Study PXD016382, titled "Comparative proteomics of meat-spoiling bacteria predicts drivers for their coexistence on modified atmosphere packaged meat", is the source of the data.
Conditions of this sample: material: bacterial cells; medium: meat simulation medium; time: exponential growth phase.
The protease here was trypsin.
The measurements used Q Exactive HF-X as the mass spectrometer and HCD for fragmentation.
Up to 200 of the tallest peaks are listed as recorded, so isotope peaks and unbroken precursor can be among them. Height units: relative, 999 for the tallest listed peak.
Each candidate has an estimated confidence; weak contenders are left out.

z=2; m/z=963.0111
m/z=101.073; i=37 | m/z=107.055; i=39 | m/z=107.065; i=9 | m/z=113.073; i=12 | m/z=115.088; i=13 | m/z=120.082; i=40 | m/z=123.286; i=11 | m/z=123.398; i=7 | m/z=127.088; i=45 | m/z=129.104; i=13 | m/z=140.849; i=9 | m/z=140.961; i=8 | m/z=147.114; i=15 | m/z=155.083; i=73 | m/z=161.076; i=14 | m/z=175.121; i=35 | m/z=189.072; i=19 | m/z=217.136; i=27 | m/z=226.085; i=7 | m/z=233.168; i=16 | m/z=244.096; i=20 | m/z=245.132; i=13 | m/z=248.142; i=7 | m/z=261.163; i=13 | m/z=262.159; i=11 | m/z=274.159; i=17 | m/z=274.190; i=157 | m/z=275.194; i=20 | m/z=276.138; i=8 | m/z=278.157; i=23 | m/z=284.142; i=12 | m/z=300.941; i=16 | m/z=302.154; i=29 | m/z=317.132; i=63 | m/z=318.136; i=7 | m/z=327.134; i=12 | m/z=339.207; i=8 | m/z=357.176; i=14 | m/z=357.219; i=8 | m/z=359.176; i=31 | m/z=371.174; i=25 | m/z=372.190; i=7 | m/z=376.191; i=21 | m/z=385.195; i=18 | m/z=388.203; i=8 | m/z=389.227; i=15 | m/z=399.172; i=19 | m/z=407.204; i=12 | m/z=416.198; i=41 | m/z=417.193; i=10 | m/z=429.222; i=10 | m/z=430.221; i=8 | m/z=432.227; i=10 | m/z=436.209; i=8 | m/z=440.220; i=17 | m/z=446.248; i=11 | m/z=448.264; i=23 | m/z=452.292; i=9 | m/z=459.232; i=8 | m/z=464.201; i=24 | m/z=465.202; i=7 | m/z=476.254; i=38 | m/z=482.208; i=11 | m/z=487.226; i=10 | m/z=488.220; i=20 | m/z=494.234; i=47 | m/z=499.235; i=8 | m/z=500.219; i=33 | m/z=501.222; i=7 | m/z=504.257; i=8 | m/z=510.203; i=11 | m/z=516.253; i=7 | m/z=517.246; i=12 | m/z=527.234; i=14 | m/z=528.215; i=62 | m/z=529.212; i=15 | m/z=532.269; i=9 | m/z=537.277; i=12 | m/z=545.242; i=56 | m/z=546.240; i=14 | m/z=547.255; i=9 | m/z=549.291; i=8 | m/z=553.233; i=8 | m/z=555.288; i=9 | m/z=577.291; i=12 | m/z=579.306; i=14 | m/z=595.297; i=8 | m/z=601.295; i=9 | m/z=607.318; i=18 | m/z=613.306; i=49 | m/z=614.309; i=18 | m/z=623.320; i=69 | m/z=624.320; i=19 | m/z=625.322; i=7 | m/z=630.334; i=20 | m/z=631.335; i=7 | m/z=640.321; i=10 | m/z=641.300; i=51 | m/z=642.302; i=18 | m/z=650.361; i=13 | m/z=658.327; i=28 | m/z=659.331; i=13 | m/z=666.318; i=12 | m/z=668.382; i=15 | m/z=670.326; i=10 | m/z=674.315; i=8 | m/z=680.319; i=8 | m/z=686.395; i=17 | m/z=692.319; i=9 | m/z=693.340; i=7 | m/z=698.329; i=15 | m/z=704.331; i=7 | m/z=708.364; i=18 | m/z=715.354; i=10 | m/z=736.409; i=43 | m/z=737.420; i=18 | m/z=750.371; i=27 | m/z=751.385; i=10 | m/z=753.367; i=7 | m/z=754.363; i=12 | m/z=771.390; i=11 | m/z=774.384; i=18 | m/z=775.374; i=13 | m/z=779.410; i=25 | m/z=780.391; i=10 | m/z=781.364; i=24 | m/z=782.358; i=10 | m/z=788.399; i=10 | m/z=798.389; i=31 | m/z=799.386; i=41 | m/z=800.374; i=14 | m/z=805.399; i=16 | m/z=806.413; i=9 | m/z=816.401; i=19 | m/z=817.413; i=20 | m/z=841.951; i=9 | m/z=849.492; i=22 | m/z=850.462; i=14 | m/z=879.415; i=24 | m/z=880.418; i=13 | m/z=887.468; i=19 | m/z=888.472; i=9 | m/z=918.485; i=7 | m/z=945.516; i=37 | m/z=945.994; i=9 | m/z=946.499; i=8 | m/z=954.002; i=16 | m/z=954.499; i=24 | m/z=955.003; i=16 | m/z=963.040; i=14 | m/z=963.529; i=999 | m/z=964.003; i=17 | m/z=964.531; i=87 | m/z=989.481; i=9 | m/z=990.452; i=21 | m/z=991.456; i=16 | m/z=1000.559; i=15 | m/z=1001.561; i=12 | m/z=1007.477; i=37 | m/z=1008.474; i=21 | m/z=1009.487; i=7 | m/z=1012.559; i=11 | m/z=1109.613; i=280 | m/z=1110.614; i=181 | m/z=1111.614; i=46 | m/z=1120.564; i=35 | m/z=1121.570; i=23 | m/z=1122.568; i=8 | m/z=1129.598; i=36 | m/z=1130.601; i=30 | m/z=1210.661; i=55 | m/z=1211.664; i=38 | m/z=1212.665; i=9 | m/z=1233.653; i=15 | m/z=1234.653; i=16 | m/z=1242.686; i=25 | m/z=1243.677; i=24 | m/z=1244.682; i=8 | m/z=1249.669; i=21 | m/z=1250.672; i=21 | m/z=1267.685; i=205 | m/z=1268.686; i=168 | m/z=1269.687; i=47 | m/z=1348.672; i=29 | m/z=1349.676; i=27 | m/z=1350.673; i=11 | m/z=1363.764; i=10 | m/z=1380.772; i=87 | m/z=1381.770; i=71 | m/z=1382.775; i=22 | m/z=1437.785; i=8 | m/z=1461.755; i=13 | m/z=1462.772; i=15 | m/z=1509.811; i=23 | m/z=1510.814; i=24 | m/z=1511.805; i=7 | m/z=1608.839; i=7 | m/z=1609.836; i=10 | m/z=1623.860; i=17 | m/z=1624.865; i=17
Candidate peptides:
#1 GPFNELGTPYLLFSDVR, secure, 99%
Mods: none; Chemical formula: C90H133N21O26; Theoretical neutral mass: 1923.9731 Da; Error: +18.0 ppm; Share of listed intensity explained: 46%; Backbone bonds with an ion: 14 of 16; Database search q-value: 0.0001
Labelled peaks:
ion	m/z
immonium F	120.08
a_2	127.09
b_2	155.08
y_1	175.12
internal PF-CO	217.14
internal NE-H2O	226.09
internal LF-CO	233.17
internal NE	244.10
internal PF	245.13
internal LF	261.16
a_3	274.16
y_2	274.19
y_2 13C	275.19
b_3-H2O	284.14
b_3	302.15
internal PFN	359.18
y_3-NH3	372.19
a_4	388.20
b_4-NH3	399.17
b_4	416.20
y_4	476.25
internal PFNE	488.22
a_5	517.25
b_5-H2O	527.23
b_5-NH3	528.22
b_5	545.24
b_5 13C	546.24
y_5	623.32
y_5 13C	624.32
y_5 13C2	625.32
a_6	630.33
a_6 13C	631.34
b_6-H2O	640.32
b_6-NH3	641.30
b_6-NH3 13C	642.30
b_6	658.33
b_6 13C	659.33
b_7-NH3	698.33
b_7	715.35
y_6	736.41
a_8	788.40
b_8-H2O	798.39
b_8	816.40
y_7	849.49
p-H2O++	954.00
p-NH3++	954.50
p-NH3++ 13C	955.00
y_8	1012.56
y_9	1109.61
y_9 13C	1110.61
y_9 13C2	1111.61
y_10	1210.66
y_10 13C	1211.66
y_10 13C2	1212.67
y_11-H2O	1249.67
y_11-H2O 13C	1250.67
y_11	1267.69
y_11 13C	1268.69
y_11 13C2	1269.69
y_12	1380.77
y_12 13C	1381.77
y_12 13C2	1382.78
y_13	1509.81
y_13 13C	1510.81
y_13 13C2	1511.81
y_14	1623.86
y_14 13C	1624.87